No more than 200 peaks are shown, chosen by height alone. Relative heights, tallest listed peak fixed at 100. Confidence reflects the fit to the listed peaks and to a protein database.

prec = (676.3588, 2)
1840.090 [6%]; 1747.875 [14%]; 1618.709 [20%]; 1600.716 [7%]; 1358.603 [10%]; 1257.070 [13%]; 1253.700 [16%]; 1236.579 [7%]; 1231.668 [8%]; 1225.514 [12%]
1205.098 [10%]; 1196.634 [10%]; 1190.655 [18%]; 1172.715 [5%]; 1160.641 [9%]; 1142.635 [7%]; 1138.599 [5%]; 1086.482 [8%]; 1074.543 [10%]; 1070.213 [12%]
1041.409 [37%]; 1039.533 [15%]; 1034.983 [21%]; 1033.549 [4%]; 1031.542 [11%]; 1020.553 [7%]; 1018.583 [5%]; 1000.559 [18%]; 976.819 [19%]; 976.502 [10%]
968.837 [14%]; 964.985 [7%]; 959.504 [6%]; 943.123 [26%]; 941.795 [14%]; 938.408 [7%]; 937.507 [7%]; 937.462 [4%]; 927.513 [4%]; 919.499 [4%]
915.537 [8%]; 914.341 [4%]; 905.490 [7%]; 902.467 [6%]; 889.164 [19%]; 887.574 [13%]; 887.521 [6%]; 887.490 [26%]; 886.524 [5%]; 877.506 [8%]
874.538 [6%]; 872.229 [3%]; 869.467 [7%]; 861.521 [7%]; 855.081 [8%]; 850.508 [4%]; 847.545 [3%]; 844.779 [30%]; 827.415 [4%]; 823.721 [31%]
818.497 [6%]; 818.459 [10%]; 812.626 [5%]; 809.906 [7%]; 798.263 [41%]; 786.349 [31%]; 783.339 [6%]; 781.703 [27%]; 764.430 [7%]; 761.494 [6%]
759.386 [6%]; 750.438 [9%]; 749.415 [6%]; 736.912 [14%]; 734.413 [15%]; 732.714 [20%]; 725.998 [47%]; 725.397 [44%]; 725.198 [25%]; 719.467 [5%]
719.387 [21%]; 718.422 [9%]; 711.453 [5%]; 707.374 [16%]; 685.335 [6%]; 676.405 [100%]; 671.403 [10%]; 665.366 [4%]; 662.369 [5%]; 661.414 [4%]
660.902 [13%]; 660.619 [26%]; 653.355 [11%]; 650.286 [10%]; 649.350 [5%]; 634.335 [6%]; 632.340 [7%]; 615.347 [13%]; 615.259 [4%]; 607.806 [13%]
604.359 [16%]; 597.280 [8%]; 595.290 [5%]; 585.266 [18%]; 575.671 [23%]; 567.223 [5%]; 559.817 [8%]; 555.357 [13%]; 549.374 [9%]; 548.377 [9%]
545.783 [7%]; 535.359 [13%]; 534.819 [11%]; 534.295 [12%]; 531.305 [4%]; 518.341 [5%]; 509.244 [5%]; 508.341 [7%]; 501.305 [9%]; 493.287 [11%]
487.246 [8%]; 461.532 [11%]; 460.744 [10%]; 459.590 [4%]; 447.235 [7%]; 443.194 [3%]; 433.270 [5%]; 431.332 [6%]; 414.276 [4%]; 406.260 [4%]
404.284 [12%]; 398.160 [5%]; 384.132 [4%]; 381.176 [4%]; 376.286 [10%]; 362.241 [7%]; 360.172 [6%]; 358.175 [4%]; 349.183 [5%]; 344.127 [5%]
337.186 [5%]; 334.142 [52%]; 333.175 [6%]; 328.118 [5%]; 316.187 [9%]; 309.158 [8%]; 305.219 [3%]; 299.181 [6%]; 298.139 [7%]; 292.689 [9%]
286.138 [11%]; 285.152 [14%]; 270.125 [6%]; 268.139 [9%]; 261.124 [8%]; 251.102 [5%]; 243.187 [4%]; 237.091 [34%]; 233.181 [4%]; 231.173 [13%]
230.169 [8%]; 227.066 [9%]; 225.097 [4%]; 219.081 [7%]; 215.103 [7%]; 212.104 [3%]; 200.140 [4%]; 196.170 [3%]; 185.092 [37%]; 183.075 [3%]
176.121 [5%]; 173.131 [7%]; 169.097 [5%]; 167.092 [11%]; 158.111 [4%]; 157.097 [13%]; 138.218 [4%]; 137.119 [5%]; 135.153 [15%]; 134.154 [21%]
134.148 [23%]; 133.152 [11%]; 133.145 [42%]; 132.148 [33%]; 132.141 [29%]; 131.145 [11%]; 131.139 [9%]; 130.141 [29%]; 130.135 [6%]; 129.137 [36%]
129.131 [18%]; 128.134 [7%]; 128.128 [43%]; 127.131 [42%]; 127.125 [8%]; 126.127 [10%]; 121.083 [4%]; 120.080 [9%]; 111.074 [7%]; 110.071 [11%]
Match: [TMTpro]-VEADVSLPSM
Conf.: 75%
Measured neutral mass: 1350.703 Da
Peaks accounted for: y2 (237.091); y3 (334.142); y4 (447.235); b1 (404.284); b3 (604.359); b4 (719.387); b5 (818.459); b6 (905.490); b7 (1018.583); y2-H2O (219.081); b6-H2O (887.490); b7-H2O (1000.559); a1 (376.286); reporter (126.127); reporter (127.125); reporter (127.131); reporter (128.128); reporter (128.134); reporter (129.131); reporter (129.137); reporter (130.135); reporter (130.141); reporter (131.139); reporter (131.145); reporter (132.141); reporter (132.148); reporter (133.145); reporter (133.152); reporter (134.148); reporter (134.154); reporter (135.153)

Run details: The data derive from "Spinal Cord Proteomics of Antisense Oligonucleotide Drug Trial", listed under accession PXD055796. Source organism: Homo sapiens. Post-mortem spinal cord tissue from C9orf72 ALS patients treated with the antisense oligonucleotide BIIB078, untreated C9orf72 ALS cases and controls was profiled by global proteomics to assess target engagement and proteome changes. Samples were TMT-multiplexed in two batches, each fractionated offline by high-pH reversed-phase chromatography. Conditions of this sample: run type: fraction series; material: spinal cord tissue; extract: high-pH reversed-phase peptide fraction; fraction: 60. Digestion protease: trypsin. The instrument in this experiment was Orbitrap Astral; ions were fragmented by HCD.